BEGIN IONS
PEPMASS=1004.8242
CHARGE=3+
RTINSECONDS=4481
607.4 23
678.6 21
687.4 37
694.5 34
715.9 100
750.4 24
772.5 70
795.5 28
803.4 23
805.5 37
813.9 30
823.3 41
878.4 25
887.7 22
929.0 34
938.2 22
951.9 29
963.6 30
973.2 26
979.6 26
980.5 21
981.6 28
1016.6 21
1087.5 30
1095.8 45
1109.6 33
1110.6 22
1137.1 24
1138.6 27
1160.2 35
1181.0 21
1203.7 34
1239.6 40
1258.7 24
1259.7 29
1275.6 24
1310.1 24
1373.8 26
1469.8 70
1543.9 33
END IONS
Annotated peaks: 607.4 y4, 687.4 b10++, 694.5 y5, 715.9 b11++, 772.5 b12++, 795.5 y6, 813.9 b13-H2O++, 823.3 b13++, 887.7 b14++, 951.9 b15++, 963.6 y16++ or y7-H2O, 981.6 y7, 1016.6 b16++, 1087.5 b7, 1109.6 b17++, 1110.6 y8, 1160.2 b18++, 1203.7 b19++, 1239.6 y9, 1275.6 b21++, 1310.1 b22-H2O++, 1373.8 b10, 1469.8 y11, 1543.9 b12
Candidate peptides:
1. [TMT6plex]-VEHNQSYSQAGITET[Formyl]EWTSGSSK[TMT6plex] (0.85)
Modified residues: a TMT 6/10/11-plex tag on the N-terminus, formylation on T15 and a TMT 6/10/11-plex tag on K23 | Molecular formula: C123[13C]8H200N32[15N]2O47 | Monoisotopic mass: 3011.4514 Da | Error: -0.2 ppm | Intensity explained: 67% | Cleavages seen: 12 of 22 | Observed mass: 3011.451 Da

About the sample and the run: The sample is from Homo sapiens. The sample: run type: fraction series; strain: Jurkat; material: cells; health: T-cell acute lymphoblastic leukemia cell line; time: 4 hours; tmt channels: vehicle (DMSO) x3, ALV1 1 µM, ALV2 1 µM; fraction: 17. The peptides result from digestion with trypsin. Peptides were fragmented with CID and the spectra were recorded on Orbitrap Fusion Lumos. Fragment tolerance: 0.5 m/z.